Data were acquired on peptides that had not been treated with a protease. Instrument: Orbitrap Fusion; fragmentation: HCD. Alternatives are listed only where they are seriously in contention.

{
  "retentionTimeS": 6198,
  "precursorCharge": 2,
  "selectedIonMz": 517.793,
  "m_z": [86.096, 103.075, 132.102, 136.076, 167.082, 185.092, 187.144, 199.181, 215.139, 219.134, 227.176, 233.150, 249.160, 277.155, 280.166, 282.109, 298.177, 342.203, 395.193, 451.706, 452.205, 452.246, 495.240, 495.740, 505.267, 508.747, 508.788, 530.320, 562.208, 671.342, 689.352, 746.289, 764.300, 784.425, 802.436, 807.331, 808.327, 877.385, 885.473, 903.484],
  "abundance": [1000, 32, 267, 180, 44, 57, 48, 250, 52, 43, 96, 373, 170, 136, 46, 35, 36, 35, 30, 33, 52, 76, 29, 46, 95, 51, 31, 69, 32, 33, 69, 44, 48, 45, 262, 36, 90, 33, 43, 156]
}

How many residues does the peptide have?
Residue count: 9.

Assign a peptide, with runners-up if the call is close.
YLLDPSITL
Chance of being right: 99%
Runners-up: none in contention

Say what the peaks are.
86.096 immonium L/I | 132.102 y(1) | 136.076 immonium Y | 167.082 int(PS-H2O) | 185.092 int(PS) | 199.181 int(LL-CO) | 215.139 y(2)-H2O | 227.176 int(LL) | 233.150 y(2) | 249.160 a(2) | 277.155 b(2) | 280.166 int(PSI-H2O) | 298.177 int(PSI) | 342.203 int(LLD) | 505.267 b(4) | 508.788 precursor-H2O^2+ | 530.320 y(5) | 671.342 b(6)-H2O | 689.352 b(6) | 784.425 b(7)-H2O | 802.436 b(7) | 885.473 b(8)-H2O | 903.484 b(8)

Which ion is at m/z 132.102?
Ion y(1) is the peak at m/z 132.102: the last residue (L), charge 1+.